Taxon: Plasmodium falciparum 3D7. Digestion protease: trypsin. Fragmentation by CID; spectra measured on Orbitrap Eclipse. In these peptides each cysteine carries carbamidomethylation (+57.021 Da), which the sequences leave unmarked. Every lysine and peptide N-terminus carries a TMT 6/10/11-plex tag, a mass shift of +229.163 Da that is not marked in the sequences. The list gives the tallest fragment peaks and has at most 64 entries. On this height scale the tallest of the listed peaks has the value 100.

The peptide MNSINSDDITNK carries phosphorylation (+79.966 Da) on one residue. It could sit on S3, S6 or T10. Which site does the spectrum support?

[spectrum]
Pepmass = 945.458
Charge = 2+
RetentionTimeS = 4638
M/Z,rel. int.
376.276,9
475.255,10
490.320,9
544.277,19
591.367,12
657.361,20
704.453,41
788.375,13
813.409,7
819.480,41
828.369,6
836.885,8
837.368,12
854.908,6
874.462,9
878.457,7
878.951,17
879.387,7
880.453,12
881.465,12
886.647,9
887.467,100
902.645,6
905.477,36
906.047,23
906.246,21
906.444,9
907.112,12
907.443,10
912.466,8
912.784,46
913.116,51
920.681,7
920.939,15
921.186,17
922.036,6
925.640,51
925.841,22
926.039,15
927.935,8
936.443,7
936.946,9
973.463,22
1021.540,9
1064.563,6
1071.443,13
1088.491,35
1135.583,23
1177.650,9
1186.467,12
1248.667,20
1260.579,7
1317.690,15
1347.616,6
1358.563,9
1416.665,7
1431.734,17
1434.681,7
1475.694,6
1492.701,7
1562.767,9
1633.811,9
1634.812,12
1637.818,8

S3 is the modified position, so the peptide reads MNS(+79.97)INSDDITNK. The observation of y7 at 1021.540, y8 at 1135.583 and y9 at 1248.667 is consistent with S3 and inconsistent with S6. Fits S3, not T10: y4 at 704.453, y5 at 819.480 and y8 at 1135.583.

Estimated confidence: 99%
Fragment annotation: {"819.480": "y5", "704.453": "y4", "1088.491": "b8-H3PO4", "1135.583": "y8", "973.463": "b7-H3PO4", "657.361": "b4-H3PO4", "1248.667": "y9", "544.277": "b3-H3PO4", "1431.734": "y11-H3PO4", "1317.690": "y10-H3PO4", "1071.443": "b7", "1186.467": "b8", "591.367": "y3", "475.255": "b2", "490.320": "y2", "1021.540": "y7", "376.276": "y1", "936.946": "precursor-NH3++", "1416.665": "b11-H3PO4"}